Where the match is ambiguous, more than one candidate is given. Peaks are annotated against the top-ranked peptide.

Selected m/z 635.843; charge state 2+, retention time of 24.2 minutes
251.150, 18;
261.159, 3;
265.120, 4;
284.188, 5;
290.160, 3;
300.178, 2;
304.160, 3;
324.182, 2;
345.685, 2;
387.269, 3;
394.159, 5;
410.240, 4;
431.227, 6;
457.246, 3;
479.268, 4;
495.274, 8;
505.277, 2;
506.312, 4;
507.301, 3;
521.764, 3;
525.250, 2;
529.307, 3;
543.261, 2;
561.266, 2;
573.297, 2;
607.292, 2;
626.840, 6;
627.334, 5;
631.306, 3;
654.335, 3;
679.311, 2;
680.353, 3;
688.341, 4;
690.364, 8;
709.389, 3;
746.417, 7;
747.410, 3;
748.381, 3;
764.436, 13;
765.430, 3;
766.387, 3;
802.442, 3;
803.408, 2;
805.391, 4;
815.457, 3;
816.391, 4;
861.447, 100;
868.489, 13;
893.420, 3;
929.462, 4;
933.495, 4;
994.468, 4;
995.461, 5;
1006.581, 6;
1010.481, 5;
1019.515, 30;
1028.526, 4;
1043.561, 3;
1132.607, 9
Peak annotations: 506.312 (y4+); 861.447 (y7+ +PEE); 431.227 (y7++); 495.274 (y8++ +K); 410.240 (b4+); 265.120 (b3-NH3+); 626.840 (precursor-H2O++); 627.334 (precursor-NH3++)
Assignment: [Gln->pyro-Glu]-QGLKPEEFIAR
Probability correct: 0.90
Lower-ranked matches: none close
Calculated monoisotopic mass: 1269.6717 Da; Intensity explained: 37%; Backbone bonds with an ion: 3 of 10; Protein's organism: Myxococcus xanthus; Residues whose order the peaks leave open: Q1-L3, P5-E7, F8-R11
Another precursor seems to contribute: HISGEPFDVLR/2 at m/z 635.34, with 251.150 (b2+); 387.269 (y3+); 746.417 (y6+); 1019.515 (y9+); 1132.607 (y10+)

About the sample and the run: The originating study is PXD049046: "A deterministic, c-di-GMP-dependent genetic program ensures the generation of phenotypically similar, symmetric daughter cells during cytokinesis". This one is from Myxococcus xanthus. Recorded for this sample: material: cells; treatment: biotin 100 µM and cephalexin 35 µg/ml; time: 4 h; medium: 1% CTT liquid medium; extract: streptavidin enrichment of biotinylated proteins, on-bead tryptic digest. enzyme=trypsin. Instrument: Orbitrap Exploris 480 (fragmentation by HCD).